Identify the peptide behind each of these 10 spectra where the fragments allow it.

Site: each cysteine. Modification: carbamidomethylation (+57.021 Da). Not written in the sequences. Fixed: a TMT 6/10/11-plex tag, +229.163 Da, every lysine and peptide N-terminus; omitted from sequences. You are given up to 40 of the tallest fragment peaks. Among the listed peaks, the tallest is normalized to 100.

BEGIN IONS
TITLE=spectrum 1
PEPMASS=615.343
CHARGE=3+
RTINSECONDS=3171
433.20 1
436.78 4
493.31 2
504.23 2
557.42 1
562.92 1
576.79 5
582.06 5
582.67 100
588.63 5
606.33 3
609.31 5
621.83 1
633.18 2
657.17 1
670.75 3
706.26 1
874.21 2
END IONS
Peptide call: SKES(+79.97)LQEAGK
Confidence in the match: 60%
Alternative assignments: S(+79.97)KESLQEAGK (30%)
The peaks do not settle the modification site.
Interpreted peaks under the best match: 582.67 is precursor-H3PO4+++ | 576.79 is y8-H2O++ | 609.31 is precursor-H2O+++ | 436.78 is b4-H3PO4++ | 670.75 is b7++ | 606.33 is b6++ | 493.31 is b5-H3PO4++

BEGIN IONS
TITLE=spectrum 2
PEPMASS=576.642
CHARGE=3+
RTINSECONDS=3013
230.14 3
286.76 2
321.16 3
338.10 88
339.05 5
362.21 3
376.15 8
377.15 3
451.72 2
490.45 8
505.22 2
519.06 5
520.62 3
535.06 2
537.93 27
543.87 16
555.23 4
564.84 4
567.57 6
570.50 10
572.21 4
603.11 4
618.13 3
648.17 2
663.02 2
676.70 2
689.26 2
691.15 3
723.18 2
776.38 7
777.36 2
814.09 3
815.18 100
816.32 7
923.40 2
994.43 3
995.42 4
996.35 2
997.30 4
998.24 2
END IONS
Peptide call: AVYQGPGSS(+79.97)PVK
Confidence in the match: 45%
Alternative assignments: -
Interpreted peaks: 543.87 is precursor-H3PO4+++ | 376.15 is y1+ | 321.16 is y4-H3PO4++ | 377.15 is y1+ isotope | 286.76 is y3++

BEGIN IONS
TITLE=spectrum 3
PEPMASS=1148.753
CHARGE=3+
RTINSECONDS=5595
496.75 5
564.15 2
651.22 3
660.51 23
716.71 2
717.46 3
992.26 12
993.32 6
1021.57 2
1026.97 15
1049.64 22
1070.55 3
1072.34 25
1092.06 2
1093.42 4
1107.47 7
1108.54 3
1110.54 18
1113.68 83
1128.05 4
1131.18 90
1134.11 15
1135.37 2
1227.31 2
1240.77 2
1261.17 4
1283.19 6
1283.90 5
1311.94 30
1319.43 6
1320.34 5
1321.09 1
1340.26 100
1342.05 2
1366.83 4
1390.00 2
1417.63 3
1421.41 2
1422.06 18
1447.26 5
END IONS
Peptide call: no confident match

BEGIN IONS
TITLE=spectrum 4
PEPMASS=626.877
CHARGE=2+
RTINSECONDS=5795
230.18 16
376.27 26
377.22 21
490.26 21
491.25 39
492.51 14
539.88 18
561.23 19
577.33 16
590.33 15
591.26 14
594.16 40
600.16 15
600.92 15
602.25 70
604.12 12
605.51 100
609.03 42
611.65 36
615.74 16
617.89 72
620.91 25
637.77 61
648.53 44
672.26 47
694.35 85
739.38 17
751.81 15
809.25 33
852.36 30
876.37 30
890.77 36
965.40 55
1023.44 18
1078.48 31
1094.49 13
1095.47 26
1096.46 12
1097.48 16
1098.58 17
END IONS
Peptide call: FSTSSLLLR
Confidence in the match: 80%
Alternative assignments: -
Interpreted peaks: 617.89 is precursor-H2O++ | 965.40 is b7+ | 1078.48 is b8+ | 876.37 is y8+ | 852.36 is b6+ | 739.38 is b5+

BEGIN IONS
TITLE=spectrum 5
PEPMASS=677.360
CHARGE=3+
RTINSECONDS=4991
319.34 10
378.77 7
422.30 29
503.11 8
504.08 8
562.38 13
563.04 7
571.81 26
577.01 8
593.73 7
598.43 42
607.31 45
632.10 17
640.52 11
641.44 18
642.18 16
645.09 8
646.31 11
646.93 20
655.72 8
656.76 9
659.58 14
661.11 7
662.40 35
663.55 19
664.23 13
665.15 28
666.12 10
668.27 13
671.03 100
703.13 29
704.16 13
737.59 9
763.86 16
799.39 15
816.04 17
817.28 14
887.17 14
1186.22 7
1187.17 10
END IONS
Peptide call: unassigned

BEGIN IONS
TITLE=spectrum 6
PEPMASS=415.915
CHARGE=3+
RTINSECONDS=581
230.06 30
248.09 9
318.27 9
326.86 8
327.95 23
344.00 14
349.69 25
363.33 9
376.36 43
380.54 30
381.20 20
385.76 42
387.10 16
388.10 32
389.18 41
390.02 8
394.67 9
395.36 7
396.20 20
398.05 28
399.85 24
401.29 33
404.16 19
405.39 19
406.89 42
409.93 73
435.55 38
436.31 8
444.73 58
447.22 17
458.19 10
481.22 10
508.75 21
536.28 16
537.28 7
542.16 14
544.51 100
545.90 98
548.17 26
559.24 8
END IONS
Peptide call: none found

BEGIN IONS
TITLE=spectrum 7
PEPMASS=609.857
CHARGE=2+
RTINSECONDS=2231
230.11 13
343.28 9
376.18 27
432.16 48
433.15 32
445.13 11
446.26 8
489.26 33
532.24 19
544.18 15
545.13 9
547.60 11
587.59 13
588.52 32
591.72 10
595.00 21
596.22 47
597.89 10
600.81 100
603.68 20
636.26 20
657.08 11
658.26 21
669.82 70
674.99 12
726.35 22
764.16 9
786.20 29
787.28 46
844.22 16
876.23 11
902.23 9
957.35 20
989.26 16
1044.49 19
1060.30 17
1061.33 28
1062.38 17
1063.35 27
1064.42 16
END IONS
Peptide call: unidentified

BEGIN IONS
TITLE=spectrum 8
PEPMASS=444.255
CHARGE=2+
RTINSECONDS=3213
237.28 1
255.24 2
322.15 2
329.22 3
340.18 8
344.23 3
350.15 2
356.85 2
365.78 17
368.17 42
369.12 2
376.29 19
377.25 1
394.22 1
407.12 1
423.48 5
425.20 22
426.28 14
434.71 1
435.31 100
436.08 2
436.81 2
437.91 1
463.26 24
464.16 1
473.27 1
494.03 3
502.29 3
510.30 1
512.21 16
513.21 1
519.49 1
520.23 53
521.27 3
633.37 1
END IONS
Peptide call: unidentified

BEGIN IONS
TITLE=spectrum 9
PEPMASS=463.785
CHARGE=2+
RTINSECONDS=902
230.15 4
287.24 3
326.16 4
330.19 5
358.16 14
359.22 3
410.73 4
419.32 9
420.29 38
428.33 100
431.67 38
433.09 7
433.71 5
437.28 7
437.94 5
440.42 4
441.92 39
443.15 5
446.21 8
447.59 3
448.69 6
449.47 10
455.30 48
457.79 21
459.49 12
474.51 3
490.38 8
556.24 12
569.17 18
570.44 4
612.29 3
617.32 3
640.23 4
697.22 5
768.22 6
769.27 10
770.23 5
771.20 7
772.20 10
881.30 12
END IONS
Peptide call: no reliable match

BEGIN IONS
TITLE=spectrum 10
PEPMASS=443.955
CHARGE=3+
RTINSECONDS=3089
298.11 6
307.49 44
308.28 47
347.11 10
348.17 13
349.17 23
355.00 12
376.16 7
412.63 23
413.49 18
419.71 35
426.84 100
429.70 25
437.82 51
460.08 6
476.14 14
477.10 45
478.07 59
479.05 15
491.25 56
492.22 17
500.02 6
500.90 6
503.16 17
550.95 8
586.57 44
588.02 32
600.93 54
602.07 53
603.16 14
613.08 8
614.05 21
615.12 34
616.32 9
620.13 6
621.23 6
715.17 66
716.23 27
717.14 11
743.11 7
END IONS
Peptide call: VDAVLVQK
Confidence in the match: 15%
Alternative assignments: NRNLLNK (10%)
The fragments do not clearly separate these candidates.
Interpreted peaks under the best match: 478.07 is b7++ | 437.82 is precursor-H2O+++ | 307.49 is b4++ | 614.05 is b4+ | 355.00 is b5-H2O++ | 376.16 is y1+

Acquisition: The material is from Mus musculus. Peptides were produced with trypsin as the protease. Fragmented using CID. The fragment scans are low resolution (about ±0.5 m/z).